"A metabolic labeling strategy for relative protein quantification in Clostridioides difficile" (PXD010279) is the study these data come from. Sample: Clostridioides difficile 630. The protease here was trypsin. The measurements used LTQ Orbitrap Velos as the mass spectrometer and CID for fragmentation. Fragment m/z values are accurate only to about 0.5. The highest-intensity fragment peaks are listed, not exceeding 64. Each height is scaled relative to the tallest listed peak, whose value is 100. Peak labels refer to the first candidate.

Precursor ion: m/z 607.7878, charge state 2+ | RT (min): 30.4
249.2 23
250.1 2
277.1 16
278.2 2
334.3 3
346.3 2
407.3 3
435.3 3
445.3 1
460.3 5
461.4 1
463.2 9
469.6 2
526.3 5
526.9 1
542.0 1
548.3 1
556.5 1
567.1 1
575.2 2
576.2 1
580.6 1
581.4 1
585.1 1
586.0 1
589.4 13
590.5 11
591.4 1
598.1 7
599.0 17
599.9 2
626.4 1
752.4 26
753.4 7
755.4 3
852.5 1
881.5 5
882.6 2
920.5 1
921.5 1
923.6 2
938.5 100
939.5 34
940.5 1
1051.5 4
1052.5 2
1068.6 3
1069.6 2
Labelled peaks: 346.3 is y(3)+ +AQK, 460.3 is y(4)+ +N, 589.4 is y(5)+ +E, 752.4 is y(6)+ +Y, 881.5 is y(7)+ +E, 938.5 is y(8)+ +G, 526.3 is y(9)++ +L, 277.1 is b(2)+ +YL, 334.3 is b(3)+ +G, 463.2 is b(4)+ +E, 755.4 is b(6)+ +YE, 1068.6 is b(9)+ +NAQ, 249.2 is a(2)+, 435.3 is a(4)+, 599.0 is precursor-H2O++, 461.4 is y(4)+ iso1, 753.4 is y(6)+ iso1, 882.6 is y(7)+ iso1, 939.5 is y(8)+ iso1, 1069.6 is b(9)+ iso1
Best candidate: YLGEYENAQK
How sure: near certain
Modifications: none | Chemical formula: C54H79N13O19 | Share of listed intensity explained: 82% | Protein's organism: Clostridioides difficile | Neutral mass: 1213.561 Da | Residues the ladder does not order: A8-Q9